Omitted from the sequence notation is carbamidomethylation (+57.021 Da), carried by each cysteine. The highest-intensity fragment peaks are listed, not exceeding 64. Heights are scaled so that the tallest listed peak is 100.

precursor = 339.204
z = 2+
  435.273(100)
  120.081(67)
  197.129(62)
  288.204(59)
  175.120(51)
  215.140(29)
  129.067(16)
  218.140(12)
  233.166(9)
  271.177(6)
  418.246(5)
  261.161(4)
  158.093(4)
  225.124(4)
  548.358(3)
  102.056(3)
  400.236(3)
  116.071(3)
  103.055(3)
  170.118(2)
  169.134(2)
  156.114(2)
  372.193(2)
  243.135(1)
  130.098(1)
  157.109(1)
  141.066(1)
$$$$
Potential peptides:
* AGAFALK, weak, 60%
Precursor neutral mass: 676.393 Da
Fragment ions:
m/z 120.081: immonium F
m/z 129.067: b2

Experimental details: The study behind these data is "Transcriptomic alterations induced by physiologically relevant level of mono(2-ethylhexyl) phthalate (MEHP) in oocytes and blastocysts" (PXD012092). The sample was taken from Bos taurus. Conditions of this sample: material: in vitro matured oocytes (pool of 200). Protease: trypsin. Analysis was carried out on Q Exactive.